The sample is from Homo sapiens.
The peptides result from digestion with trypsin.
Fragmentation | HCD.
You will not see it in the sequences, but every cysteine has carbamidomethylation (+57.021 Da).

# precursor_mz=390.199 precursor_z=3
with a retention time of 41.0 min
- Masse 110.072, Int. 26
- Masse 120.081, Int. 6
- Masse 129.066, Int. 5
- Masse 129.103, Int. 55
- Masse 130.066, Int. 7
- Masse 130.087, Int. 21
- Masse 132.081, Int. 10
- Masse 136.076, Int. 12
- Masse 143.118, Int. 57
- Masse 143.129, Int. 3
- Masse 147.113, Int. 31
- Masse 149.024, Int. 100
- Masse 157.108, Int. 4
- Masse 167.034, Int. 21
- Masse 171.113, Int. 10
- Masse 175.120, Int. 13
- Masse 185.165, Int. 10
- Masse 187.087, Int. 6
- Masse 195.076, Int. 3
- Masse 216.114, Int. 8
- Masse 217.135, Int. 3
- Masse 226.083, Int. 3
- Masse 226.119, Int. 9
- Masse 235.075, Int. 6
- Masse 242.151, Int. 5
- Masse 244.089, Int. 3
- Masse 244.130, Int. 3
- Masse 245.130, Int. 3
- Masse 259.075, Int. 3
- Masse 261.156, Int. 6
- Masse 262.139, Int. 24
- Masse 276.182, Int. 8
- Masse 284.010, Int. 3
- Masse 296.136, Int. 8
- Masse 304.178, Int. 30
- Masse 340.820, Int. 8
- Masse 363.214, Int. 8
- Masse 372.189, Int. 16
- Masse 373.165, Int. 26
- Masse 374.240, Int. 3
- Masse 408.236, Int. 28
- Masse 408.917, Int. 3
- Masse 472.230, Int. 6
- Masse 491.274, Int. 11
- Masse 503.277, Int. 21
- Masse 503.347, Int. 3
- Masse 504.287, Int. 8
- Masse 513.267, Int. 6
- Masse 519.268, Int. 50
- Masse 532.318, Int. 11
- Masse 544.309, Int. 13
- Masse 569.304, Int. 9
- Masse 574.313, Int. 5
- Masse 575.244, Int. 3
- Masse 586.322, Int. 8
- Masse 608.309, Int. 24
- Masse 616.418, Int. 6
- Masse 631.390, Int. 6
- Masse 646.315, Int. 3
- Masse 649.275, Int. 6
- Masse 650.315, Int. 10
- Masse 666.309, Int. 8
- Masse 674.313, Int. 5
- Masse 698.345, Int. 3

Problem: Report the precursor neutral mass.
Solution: Using (m/z − 1.00728) × 3, the mass is 1167.575 Da.

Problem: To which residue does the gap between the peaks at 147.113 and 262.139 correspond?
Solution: Subtraction gives 115.026, which matches the residue mass of aspartate (D) (115.027).

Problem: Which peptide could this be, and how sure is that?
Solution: RFSQM[Oxidation]LQDK
Posterior probability: 99%

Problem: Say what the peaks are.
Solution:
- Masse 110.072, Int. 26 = unassigned
- Masse 120.081, Int. 6 = imm(F)
- Masse 129.066, Int. 5 = unassigned
- Masse 129.103, Int. 55 = y1-H2O
- Masse 130.066, Int. 7 = unassigned
- Masse 130.087, Int. 21 = y1-NH3
- Masse 132.081, Int. 10 = unassigned
- Masse 136.076, Int. 12 = unassigned
- Masse 143.118, Int. 57 = unassigned
- Masse 143.129, Int. 3 = unassigned
- Masse 147.113, Int. 31 = y1
- Masse 149.024, Int. 100 = unassigned
- Masse 157.108, Int. 4 = unassigned
- Masse 167.034, Int. 21 = unassigned
- Masse 171.113, Int. 10 = unassigned
- Masse 175.120, Int. 13 = unassigned
- Masse 185.165, Int. 10 = unassigned
- Masse 187.087, Int. 6 = y3-NH3(2+)
- Masse 195.076, Int. 3 = unassigned
- Masse 216.114, Int. 8 = unassigned
- Masse 217.135, Int. 3 = unassigned
- Masse 226.083, Int. 3 = unassigned
- Masse 226.119, Int. 9 = unassigned
- Masse 235.075, Int. 6 = unassigned
- Masse 242.151, Int. 5 = unassigned
- Masse 244.089, Int. 3 = unassigned
- Masse 244.130, Int. 3 = y2-H2O
- Masse 245.130, Int. 3 = unassigned
- Masse 259.075, Int. 3 = unassigned
- Masse 261.156, Int. 6 = unassigned
- Masse 262.139, Int. 24 = y2
- Masse 276.182, Int. 8 = a2
- Masse 284.010, Int. 3 = unassigned
- Masse 296.136, Int. 8 = unassigned
- Masse 304.178, Int. 30 = b2
- Masse 340.820, Int. 8 = unassigned
- Masse 363.214, Int. 8 = a3
- Masse 372.189, Int. 16 = y3-H2O
- Masse 373.165, Int. 26 = y3-NH3
- Masse 374.240, Int. 3 = unassigned
- Masse 408.236, Int. 28 = unassigned
- Masse 408.917, Int. 3 = unassigned
- Masse 472.230, Int. 6 = unassigned
- Masse 491.274, Int. 11 = a4
- Masse 503.277, Int. 21 = y4
- Masse 503.347, Int. 3 = unassigned
- Masse 504.287, Int. 8 = unassigned
- Masse 513.267, Int. 6 = unassigned
- Masse 519.268, Int. 50 = b4
- Masse 532.318, Int. 11 = unassigned
- Masse 544.309, Int. 13 = unassigned
- Masse 569.304, Int. 9 = unassigned
- Masse 574.313, Int. 5 = unassigned
- Masse 575.244, Int. 3 = unassigned
- Masse 586.322, Int. 8 = y5-CH4SO
- Masse 608.309, Int. 24 = unassigned
- Masse 616.418, Int. 6 = unassigned
- Masse 631.390, Int. 6 = unassigned
- Masse 646.315, Int. 3 = unassigned
- Masse 649.275, Int. 6 = b5-NH3
- Masse 650.315, Int. 10 = y5
- Masse 666.309, Int. 8 = b5
- Masse 674.313, Int. 5 = unassigned
- Masse 698.345, Int. 3 = unassigned

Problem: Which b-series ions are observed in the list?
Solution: b2, b4 and b5.

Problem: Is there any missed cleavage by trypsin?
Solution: No cut occurred after R1, so the count is 1.